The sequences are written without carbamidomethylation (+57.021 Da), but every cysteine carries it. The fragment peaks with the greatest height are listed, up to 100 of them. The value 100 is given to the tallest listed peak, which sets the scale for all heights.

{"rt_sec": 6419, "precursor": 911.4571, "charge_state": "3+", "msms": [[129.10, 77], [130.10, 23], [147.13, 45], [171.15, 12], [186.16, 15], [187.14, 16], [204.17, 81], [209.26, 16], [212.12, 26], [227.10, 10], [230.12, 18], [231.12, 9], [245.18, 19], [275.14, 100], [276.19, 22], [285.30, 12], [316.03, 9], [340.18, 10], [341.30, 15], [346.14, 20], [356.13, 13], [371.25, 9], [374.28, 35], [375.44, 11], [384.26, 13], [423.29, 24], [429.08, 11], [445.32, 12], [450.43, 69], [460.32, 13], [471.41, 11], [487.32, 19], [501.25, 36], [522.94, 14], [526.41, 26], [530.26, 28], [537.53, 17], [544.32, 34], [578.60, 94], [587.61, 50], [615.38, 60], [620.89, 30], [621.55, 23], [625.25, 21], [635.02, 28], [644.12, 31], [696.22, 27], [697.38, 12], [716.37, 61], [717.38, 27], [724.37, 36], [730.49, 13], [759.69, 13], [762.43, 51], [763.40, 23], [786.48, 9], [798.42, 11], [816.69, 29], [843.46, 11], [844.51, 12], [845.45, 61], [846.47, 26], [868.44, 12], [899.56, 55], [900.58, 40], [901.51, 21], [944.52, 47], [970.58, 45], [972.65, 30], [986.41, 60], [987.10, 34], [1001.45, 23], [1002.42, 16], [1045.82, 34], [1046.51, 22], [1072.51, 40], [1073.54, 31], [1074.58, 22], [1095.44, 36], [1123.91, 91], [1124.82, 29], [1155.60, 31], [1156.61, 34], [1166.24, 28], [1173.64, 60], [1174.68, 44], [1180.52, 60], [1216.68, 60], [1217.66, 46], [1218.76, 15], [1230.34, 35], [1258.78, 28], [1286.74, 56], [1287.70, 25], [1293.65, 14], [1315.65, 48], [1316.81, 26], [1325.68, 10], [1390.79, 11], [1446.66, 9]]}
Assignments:
147.13 → y1
204.17 → y2
275.14 → y3
374.28 → y4
487.32 → y5
544.32 → y6
615.38 → y7
762.43 → y8
899.56 → y9
450.43 → y9++
970.58 → y10
1216.68 → y12
1315.65 → y13
1446.66 → y14
209.26 → b3++
530.26 → b4
716.37 → b6
845.45 → b7
423.29 → b7++
1001.45 → b9
501.25 → b9++
1072.51 → b10
1173.64 → b11
587.61 → b11++
1286.74 → b12
644.12 → b12++
816.69 → b15++
986.41 → b18++
1095.44 → b20++
1123.91 → b21++
1180.52 → b22++
1293.65 → b25++
129.10 → y1-H2O
186.16 → y2-H2O
187.14 → y2-NH3
526.41 → y6-H2O
1155.60 → b11-H2O
1156.61 → b11-NH3
944.52 → b8 or y19++
375.44 → y4 M+1
717.38 → b6 M+1
763.40 → y8 M+1
846.47 → b7 M+1
900.58 → y9 M+1
1002.42 → b9 M+1
1073.54 → b10 M+1
1174.68 → b11 M+1
1217.66 → y12 M+1
1287.70 → b12 M+1
1316.81 → y13 M+1
Best candidate: MREIADEVGATLMVDMAHFAGLVAGK
Assignment confidence: 99%
Lower-ranked matches: -
Chemical formula: C118H194N32O36S3
Theoretical neutral mass: 2731.3496 Da
Precursor error: -0.0 ppm
Intensity explained: 67%
Bond coverage: 21 of 25
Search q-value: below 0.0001
Protein: Serine hydroxymethyltransferase (glyA, A0R2V7)
Position in protein: 245-270

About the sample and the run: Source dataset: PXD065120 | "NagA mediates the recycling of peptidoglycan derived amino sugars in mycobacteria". Organism(s): Mycolicibacterium smegmatis. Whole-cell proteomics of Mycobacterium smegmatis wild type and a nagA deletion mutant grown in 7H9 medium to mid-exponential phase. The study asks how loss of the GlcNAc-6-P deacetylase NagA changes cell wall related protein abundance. Sample details: material: whole cells; medium: Middlebrook 7H9; time: mid-exponential phase (OD600 0.8); genotype: wild type. Digestion was done with trypsin. Spectrometer: Orbitrap Fusion. Expect fragment mass errors of up to 0.5 m/z.